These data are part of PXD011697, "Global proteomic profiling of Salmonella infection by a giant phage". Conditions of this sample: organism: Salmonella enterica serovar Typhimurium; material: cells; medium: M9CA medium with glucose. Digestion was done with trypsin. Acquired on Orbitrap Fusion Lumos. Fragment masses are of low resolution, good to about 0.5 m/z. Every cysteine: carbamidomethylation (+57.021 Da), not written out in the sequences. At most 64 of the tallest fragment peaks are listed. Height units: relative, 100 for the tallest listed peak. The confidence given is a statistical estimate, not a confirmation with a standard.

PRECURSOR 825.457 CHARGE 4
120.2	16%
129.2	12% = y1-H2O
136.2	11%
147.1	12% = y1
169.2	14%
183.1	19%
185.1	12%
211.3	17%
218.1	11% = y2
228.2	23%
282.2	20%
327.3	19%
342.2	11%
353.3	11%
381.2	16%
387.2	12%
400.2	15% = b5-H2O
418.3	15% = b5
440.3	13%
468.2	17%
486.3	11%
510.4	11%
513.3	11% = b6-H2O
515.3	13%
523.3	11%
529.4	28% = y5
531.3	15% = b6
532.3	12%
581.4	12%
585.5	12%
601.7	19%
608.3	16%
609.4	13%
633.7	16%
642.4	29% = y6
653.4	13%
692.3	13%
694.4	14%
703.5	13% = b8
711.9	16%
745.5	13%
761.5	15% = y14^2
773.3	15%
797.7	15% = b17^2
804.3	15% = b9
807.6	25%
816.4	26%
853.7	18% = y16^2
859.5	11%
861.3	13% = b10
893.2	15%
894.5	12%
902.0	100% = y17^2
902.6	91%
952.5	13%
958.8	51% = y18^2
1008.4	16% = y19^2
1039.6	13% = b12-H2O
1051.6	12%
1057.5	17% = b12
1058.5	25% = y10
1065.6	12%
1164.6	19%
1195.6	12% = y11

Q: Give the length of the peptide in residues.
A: Its length is 33 residues.

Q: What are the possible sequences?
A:
1. MGSAALTATGPVLNVLPLAVNLHATEDLPTLAK (0.99)

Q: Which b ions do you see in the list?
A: b5, b6, b8, b9, b10, b12 and b17.